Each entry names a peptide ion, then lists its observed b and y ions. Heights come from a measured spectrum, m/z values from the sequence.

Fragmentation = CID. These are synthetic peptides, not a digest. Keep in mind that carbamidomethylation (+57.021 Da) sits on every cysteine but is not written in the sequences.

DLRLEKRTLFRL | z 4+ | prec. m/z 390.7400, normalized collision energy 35
132.102	0.8 <y1+>
193.113	1.2 <b3++>
218.139	0.5 <y3++>
229.118	2.5 <b2+>
269.173	0.3 <y6+++>
274.681	0.8 <y4++>
288.203	1.7 <y2+>
304.519	2.3 <b7+++>
311.871	5.9 <y7+++>
314.177	1.2 <b5++>
325.205	1.5 <y5++>
338.201	2.2 <b8+++>
354.885	1.8 <y8+++>
375.896	13.4 <b9+++>
385.219	3.4 <b3+>
403.256	6.3 <y6++>
424.919	0.7 <b10+++>
435.271	8.7 <y3+>
444.614	100.0 <y10+++>
456.275	1.1 <b7++>
467.303	41.7 <y7++>
476.953	9.9 <b11+++>
482.309	24.9 <y11+++>
498.303	4.2 <b4+>
531.825	11.0 <y8++>
548.355	1.6 <y4+>
563.341	0.2 <b9++>
588.367	3.9 <y9++>
627.346	4.1 <b5+>
636.875	0.8 <b10++>
649.403	2.7 <y5+>
666.417	0.1 <y10++>
714.925	0.1 <b11++>
722.959	0.1 <y11++>
755.441	0.1 <b6+>
933.599	0.1 <y7+>

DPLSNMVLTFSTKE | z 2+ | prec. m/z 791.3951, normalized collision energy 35
276.155	10.7 <y2+>
326.171	16.6 <b3+>
377.203	12.2 <y3+>
413.203	12.8 <b4+>
413.221	12.8 <y7++>
464.235	63.4 <y4+>
527.246	10.9 <b5+>
528.276	4.2 <y9++>
585.297	1.2 <y10++>
611.304	60.3 <y5+>
658.286	44.1 <b6+>
685.355	7.1 <y12++>
712.351	100.0 <y6+>
717.869	22.9 <b13++>
733.882	24.0 <y13++>
757.355	71.2 <b7+>
825.435	96.0 <y7+>
870.439	66.9 <b8+>
924.504	68.2 <y8+>
971.487	43.9 <b9+>
1055.544	34.1 <y9+>
1118.555	34.3 <b10+>
1169.587	46.9 <y10+>
1205.587	13.2 <b11+>
1256.619	64.0 <y11+>
1306.635	12.9 <b12+>
1369.703	6.5 <y12+>
1434.730	4.2 <b13+>
1466.756	0.1 <y13+>

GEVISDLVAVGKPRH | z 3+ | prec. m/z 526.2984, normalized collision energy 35
156.077	0.3 <y1+>
187.071	10.8 <b2+>
205.119	0.1 <y3++>
269.166	0.7 <y4++>
286.140	21.8 <b3+>
297.677	1.5 <y5++>
312.178	0.1 <y2+>
347.211	1.8 <y6++>
382.730	2.2 <y7++>
399.224	10.9 <b4+>
409.231	3.5 <y3+>
432.264	1.7 <y8++>
486.256	3.6 <b5+>
488.806	3.4 <y9++>
537.326	0.2 <y4+>
546.320	0.2 <y10++>
584.832	0.9 <b12++>
589.836	88.8 <y11++>
594.347	0.6 <y5+>
601.283	0.9 <b6+>
633.359	0.1 <b13++>
646.378	100.0 <y12++>
693.415	0.5 <y6+>
695.912	85.4 <y13++>
711.409	0.5 <b14++>
714.367	0.6 <b7+>
764.453	0.2 <y7+>
813.435	0.9 <b8+>
884.472	0.7 <b9+>
976.605	0.1 <y9+>
983.541	0.8 <b10+>
1040.562	0.1 <b11+>

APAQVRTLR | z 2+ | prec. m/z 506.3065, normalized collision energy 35
169.097	20.5 <b2+>
175.119	63.1 <y1+>
240.134	8.9 <b3+>
273.180	0.6 <y4++>
288.203	13.2 <y2+>
312.185	1.5 <b6++>
322.714	4.4 <y5++>
362.709	2.7 <b7++>
368.193	14.9 <b4+>
386.743	18.5 <y6++>
389.251	38.2 <y3+>
419.251	4.4 <b8++>
422.262	35.9 <y7++>
467.261	17.0 <b5+>
470.788	81.0 <y8++>
545.352	8.5 <y4+>
623.362	21.1 <b6+>
644.420	9.8 <y5+>
724.410	20.0 <b7+>
772.479	17.1 <y6+>
837.494	100.0 <b8+>
843.516	9.3 <y7+>
940.569	1.1 <y8+>

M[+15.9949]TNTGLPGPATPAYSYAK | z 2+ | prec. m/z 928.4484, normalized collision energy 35
363.133	0.7 <b3+>
381.213	0.4 <y3+>
464.181	1.0 <b4+>
468.245	2.1 <y4+>
486.245	0.6 <y9++>
521.202	0.9 <b5+>
563.282	0.3 <y11++>
611.809	1.6 <y12++>
631.309	1.2 <y5+>
634.286	13.6 <b6+>
668.351	0.6 <y13++>
702.346	0.4 <y6+>
731.339	0.3 <b7+>
747.385	0.2 <y15++>
788.361	1.3 <b8+>
799.398	11.5 <y7+>
804.407	1.2 <y16++>
854.931	0.1 <y17++>
885.413	0.6 <b9+>
900.446	4.4 <y8+>
956.451	1.4 <b10+>
971.483	0.3 <y9+>
1057.498	5.5 <b11+>
1068.536	4.4 <y10+>
1125.557	2.4 <y11+>
1154.551	0.1 <b12+>
1222.610	100.0 <y12+>
1225.588	2.1 <b13+>
1335.694	1.8 <y13+>
1388.651	1.3 <b14+>
1392.716	2.7 <y14+>
1475.683	0.5 <b15+>
1493.763	1.1 <y15+>
1607.806	0.2 <y16+>
1638.747	0.3 <b16+>
1709.784	0.4 <b17+>

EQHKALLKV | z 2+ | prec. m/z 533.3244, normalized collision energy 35
236.678	0.3 <y4++>
246.181	13.5 <y2+>
258.108	3.4 <b2+>
262.135	0.3 <b4++>
272.197	2.5 <y5++>
297.653	0.2 <b5++>
336.244	0.2 <y6++>
354.195	0.5 <b6++>
359.265	8.4 <y3+>
395.167	5.5 <b3+>
404.774	23.8 <y7++>
410.737	3.8 <b7++>
468.803	10.4 <y8++>
472.349	8.2 <y4+>
474.785	100.0 <b8++>
523.262	1.0 <b4+>
543.386	11.5 <y5+>
594.299	2.2 <b5+>
671.481	14.5 <y6+>
707.383	6.4 <b6+>
808.540	20.1 <y7+>
820.468	12.9 <b7+>
948.562	1.0 <b8+>

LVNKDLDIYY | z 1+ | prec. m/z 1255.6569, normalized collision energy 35
455.298	5.4 <b4+>
458.229	0.5 <y3+>
570.325	13.1 <b5+>
573.255	0.4 <y4+>
683.409	25.1 <b6+>
686.340	1.4 <y5+>
798.436	44.7 <b7+>
801.367	1.3 <y6+>
911.520	100.0 <b8+>
929.461	5.7 <y7+>
1043.504	11.7 <y8+>
1074.583	98.5 <b9+>
1142.573	0.9 <y9+>